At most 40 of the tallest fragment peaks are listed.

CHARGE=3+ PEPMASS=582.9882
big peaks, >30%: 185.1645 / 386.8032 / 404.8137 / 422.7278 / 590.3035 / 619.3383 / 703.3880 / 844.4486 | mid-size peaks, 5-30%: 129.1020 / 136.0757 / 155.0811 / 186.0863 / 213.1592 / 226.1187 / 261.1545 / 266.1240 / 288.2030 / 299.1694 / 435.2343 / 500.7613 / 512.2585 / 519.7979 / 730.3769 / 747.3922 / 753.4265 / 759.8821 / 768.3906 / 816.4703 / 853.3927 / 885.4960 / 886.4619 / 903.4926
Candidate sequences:
- GAHPGAVLLSPQSSAINK	0.90
Monoisotopic mass: 1745.9424 Da | Mass error: +0.2 ppm | Explained intensity: 61% | Backbone bonds with an ion: 8 of 17 | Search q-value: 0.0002 | Order not shown by the fragments: G1-H3, P4-V7, S13-I16, N17-K18
Explained peaks:
129.1020 → y1-H2O+
155.0811 → int. PG
185.1645 → int. VL-CO
213.1592 → int. VL
226.1187 → int. PQ
261.1545 → y2+
266.1240 → b3+
299.1694 → int. AIN
422.7278 → y8++
590.3035 → b7+
619.3383 → y6+
703.3880 → b8+
730.3769 → y7-NH3+
747.3922 → y7+
816.4703 → b9+
844.4486 → y8+
885.4960 → b10-H2O+
903.4926 → b10+

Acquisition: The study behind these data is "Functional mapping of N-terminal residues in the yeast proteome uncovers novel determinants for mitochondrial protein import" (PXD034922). The sample analysed here came from Saccharomyces cerevisiae. The sample: strain: BY4741; material: cells; genotype: ARD1-protein A tagged; treatment: bait Ard1p (NatA); extract: IgG affinity purification of translating ribosomes (sel-TRAP). The digesting enzyme was trypsin. Fragmentation was carried out by HCD, with Q Exactive as the instrument.